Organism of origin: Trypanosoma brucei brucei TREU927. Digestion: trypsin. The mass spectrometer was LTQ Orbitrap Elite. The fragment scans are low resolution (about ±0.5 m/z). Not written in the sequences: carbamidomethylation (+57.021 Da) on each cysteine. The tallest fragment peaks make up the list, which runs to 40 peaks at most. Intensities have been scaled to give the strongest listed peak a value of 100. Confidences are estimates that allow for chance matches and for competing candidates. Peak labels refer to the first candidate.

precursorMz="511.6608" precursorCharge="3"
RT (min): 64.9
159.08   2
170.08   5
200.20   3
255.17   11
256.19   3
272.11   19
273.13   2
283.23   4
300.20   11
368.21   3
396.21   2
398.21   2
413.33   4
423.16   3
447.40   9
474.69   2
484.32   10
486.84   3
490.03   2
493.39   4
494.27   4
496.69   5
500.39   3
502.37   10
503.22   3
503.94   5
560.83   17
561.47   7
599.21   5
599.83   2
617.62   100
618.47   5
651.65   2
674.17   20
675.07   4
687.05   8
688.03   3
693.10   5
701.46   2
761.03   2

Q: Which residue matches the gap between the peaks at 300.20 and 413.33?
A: Subtraction gives 113.13, which matches the residue mass of leucine or isoleucine (L/I) (113.08).

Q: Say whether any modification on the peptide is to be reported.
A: No modifications to list.

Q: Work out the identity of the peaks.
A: 484.32 y4 | 447.40 y8^2 | 503.94 y9^2 +L | 560.83 y10^2 +N | 617.62 y11^2 +L | 674.17 y12^2 +L | 300.20 b2 +WL | 413.33 b3 +L | 272.11 a2

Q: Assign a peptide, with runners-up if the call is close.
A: {"WLLNLPALKPLVR": "almost certain, 99%"}

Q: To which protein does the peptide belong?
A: Uncharacterized protein (Tb06.3D8.320, Q583U2), residues 62 to 74.

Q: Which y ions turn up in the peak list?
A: y4, y8, y9, y10, y11 and y12.

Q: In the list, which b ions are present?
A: b2 and b3.